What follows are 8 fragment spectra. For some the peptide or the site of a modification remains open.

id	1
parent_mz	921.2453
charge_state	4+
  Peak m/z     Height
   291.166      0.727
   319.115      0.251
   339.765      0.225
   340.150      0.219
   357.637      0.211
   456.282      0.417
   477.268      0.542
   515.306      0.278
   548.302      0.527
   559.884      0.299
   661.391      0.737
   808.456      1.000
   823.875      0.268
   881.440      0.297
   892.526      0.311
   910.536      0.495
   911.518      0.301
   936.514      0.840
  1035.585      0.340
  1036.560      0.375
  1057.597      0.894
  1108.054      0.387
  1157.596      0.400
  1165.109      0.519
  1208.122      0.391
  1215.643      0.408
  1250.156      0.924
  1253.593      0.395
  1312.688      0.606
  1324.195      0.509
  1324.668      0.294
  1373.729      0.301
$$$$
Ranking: no peptide assigned

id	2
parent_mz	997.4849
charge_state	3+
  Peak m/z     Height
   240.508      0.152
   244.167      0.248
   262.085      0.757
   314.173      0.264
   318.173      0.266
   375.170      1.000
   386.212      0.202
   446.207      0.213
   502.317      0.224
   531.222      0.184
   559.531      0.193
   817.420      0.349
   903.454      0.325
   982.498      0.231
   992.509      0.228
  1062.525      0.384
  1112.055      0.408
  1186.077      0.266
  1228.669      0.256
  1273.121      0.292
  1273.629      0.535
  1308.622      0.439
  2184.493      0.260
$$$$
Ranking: no peptide assigned

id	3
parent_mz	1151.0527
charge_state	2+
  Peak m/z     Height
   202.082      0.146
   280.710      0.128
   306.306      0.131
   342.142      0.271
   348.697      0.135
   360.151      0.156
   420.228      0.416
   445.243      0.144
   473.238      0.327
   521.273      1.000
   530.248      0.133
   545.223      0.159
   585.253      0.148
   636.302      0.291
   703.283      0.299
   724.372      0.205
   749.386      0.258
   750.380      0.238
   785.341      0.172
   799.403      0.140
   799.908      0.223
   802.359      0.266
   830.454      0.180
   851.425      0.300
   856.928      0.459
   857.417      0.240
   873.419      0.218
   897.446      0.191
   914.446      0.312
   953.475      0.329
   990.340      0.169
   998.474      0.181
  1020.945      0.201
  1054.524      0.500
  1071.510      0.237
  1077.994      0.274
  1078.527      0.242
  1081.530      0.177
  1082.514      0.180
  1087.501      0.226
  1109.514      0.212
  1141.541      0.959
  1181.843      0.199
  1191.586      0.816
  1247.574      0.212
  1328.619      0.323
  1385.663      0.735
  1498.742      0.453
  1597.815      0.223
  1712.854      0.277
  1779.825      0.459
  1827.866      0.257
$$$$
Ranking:
- SASNIDDVLGHHTGFLDTC[+57.0215]LK picked at isotope +1	99%
Ion assignments:
int. SN: 202.08
b4-H2O: 342.14
b4: 360.15
y3: 420.23
a5: 445.24
b5: 473.24
y4: 521.27
y5: 636.30
b7: 703.28
y6: 749.39
y6 M+1: 750.38
b8-NH3: 785.34
y14²⁺: 799.40
y14²⁺ M+1: 799.91
b8: 802.36
y15²⁺: 856.93
y15²⁺ M+1: 857.42
b9-H2O: 897.45
y16²⁺: 914.45
y8: 953.48
b19²⁺: 1020.95
y9: 1054.52
y19²⁺: 1071.51
a11: 1081.53
b11: 1109.51
precursor-H2O²⁺: 1141.54
y10: 1191.59
y11: 1328.62
y12: 1385.66
y13: 1498.74
y14: 1597.82
y15: 1712.85
b17: 1779.83
y16: 1827.87

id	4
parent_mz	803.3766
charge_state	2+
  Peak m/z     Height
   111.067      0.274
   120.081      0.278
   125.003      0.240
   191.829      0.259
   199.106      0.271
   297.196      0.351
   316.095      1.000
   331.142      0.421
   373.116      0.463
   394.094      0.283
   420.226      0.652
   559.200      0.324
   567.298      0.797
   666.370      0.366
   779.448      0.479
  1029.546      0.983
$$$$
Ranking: none found

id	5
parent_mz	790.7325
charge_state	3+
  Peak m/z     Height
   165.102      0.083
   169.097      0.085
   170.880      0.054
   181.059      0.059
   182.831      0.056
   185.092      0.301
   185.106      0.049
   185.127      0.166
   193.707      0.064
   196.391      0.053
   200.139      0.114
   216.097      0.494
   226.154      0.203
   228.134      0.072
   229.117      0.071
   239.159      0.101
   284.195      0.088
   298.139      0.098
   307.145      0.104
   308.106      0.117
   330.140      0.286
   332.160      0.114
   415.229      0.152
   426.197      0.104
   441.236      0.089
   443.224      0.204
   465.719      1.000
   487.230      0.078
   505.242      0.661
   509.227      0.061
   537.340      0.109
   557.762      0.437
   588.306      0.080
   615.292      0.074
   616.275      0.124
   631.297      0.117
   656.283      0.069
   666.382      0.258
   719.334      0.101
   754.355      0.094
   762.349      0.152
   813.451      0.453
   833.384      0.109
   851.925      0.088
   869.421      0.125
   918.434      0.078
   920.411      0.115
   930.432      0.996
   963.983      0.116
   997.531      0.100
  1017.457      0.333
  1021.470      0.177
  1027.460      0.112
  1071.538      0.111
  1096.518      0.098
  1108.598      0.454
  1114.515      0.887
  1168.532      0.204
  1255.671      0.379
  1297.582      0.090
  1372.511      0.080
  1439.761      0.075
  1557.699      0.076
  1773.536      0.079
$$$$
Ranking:
- SQNLPKPLTEFPSPAEQPTC[+57.0215]K picked at isotope +1	99%
Ion assignments:
int. PA: 169.10
int. PS: 185.09
int. NL-CO: 200.14
b2: 216.10
int. PK: 226.15
int. NL: 228.13
int. PAE: 298.14
y2: 307.15
b3: 330.14
int. FPS: 332.16
a4: 415.23
b4-NH3: 426.20
int. PLTE: 441.24
b4: 443.22
y8²⁺: 465.72
y4-H2O: 487.23
y4: 505.24
int. PKPLT: 537.34
y10²⁺: 557.76
int. PLTEF: 588.31
y5-H2O: 615.29
y5-NH3: 616.28
y11²⁺: 631.30
int. PKPLTE: 666.38
y6: 762.35
y7: 833.38
y8: 930.43
y17²⁺: 963.98
y9: 1017.46
y10-H2O: 1096.52
b10: 1108.60
y10: 1114.52
b11: 1255.67
b13: 1439.76

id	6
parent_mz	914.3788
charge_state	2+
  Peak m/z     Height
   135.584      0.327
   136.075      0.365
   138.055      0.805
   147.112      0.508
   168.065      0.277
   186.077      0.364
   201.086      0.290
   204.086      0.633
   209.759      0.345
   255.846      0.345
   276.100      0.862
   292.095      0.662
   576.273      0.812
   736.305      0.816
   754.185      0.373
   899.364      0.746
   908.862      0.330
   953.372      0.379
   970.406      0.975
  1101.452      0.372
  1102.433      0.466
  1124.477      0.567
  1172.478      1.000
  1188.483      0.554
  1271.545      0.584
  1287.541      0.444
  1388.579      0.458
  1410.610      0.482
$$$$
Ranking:
- SGM[+15.9949]YTVAMAYC[+57.0215]GSGNNK picked at isotope +1	65%
- SGMYTVAM[+15.9949]AYC[+57.0215]GSGNNK picked at isotope +1	35%
Ion assignments (best match):
immonium Y: 136.08
y1: 147.11
b3: 292.10
y6: 576.27
y7: 736.31
y8: 899.36
y9-NH3: 953.37
y9: 970.41
y10: 1101.45
y11: 1172.48
y12: 1271.55

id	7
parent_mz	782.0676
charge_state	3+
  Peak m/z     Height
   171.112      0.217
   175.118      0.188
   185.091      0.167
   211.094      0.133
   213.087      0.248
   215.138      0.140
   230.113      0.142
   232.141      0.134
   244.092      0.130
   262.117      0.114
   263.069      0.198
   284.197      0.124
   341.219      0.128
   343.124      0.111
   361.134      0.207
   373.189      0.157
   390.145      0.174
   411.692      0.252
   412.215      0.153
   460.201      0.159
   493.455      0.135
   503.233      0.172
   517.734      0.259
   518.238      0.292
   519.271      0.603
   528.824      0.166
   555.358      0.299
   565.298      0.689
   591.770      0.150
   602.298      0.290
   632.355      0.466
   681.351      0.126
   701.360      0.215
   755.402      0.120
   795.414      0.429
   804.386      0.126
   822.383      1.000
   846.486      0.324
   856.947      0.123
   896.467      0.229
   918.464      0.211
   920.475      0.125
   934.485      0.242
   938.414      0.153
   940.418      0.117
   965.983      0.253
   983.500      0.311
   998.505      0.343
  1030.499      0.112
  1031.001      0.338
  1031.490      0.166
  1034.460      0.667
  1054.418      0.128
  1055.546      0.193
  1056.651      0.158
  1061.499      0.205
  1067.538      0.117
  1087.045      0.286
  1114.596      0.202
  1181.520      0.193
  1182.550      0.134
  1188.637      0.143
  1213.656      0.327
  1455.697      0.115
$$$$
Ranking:
- GIIEGERYPVVM[+15.9949]STYLGVMGR picked at isotope +1	99%
Ion assignments:
b2: 171.11
y1: 175.12
y2: 232.14
b3: 284.20
y5: 519.27
y6: 632.36
b7: 755.40
y7: 795.41
y8: 896.47
b8: 918.46
y17²⁺: 965.98
y9: 983.50
b9-NH3: 998.51
y18²⁺: 1030.50
y18²⁺ M+1: 1031.00
y18²⁺ M+2: 1031.49
y19²⁺: 1087.05
b10: 1114.60
b11: 1213.66

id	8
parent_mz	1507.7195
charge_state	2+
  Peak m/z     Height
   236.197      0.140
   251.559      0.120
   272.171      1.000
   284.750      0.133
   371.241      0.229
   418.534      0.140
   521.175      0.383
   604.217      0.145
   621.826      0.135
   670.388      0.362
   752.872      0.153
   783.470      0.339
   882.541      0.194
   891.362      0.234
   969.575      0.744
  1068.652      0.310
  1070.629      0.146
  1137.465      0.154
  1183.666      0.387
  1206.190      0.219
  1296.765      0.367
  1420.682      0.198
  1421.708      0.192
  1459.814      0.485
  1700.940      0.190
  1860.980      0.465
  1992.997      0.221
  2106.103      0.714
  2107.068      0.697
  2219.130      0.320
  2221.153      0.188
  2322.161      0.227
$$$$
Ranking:
- SSPM[+15.9949]M[+15.9949]ETINMC[+57.0215]LQYLDVSVLGELVPR	98%
Ion assignments:
y2: 272.17
y3: 371.24
int. PM[+15.9949]M[+15.9949]E: 521.18
y6: 670.39
y7: 783.47
y8: 882.54
b8-H2O: 891.36
y9: 969.58
y10: 1068.65
y11: 1183.67
y12: 1296.77
y24²⁺: 1420.68
y13: 1459.81
y15: 1700.94
y16: 1860.98
y18: 2106.10
y19: 2219.13

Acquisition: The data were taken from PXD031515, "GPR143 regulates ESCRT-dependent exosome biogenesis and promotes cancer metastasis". In terms of species, the sample is from Homo sapiens. Exosome lysates or anti-FLAG immunoprecipitates separated by SDS-PAGE, Coomassie-stained, gel slices in-gel trypsin digested; nano C18 reverse-phase 120 min gradient on Q Exactive Plus, top-15 HCD data-dependent acquisition.